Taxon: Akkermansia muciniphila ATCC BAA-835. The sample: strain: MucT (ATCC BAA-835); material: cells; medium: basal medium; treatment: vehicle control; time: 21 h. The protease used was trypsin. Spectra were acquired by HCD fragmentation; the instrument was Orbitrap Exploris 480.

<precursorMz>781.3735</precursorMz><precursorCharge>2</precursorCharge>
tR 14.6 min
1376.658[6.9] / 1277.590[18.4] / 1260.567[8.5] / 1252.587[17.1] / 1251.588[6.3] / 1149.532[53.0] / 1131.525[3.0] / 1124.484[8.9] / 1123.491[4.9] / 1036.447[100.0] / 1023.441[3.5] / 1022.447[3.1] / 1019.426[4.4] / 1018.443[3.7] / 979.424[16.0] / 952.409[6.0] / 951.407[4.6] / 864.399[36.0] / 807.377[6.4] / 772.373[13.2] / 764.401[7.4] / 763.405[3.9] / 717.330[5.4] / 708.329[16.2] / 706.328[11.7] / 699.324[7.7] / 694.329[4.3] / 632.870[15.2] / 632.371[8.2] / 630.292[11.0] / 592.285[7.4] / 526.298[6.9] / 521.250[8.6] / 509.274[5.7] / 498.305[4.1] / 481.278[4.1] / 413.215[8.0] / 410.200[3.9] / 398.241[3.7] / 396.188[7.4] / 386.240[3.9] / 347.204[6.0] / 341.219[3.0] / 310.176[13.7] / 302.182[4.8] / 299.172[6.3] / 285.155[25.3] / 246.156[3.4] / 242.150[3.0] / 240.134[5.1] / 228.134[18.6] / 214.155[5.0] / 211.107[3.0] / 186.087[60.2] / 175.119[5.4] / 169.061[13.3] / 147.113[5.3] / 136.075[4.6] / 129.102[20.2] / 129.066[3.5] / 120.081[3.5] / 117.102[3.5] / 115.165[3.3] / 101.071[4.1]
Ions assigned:
175.119 y1
246.156 y2
347.204 y3
521.250 y4
592.285 y5
706.328 y6
807.377 y7
864.399 y8
979.424 y9
1036.447 y10
1149.532 y11
1277.590 y12
1376.658 y13
186.087 b2
285.155 b3
413.215 b4
526.298 b5
1018.443 y10-H2O
1019.426 y10-NH3
1131.525 y11-H2O
1260.567 y12-NH3
630.292 y12-H2O++
169.061 b2-NH3
396.188 b4-NH3
509.274 b5-NH3
498.305 a5
772.373 precursor-H2O++
214.155 internal QL-CO
228.134 internal QV
242.150 internal QL
299.172 internal QLG
341.219 internal VQL
398.241 internal VQLG
101.071 Q immonium
Proposed sequence: GQVQLGDGTNAC(pam)TAR [90%]
Calculated monoisotopic mass: 1560.7315 Da; Mass error: +0.6 ppm; Matched intensity: 71%; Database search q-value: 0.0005; Neutral mass: 1560.732 Da; Order not fixed by the main ion series: G1-Q2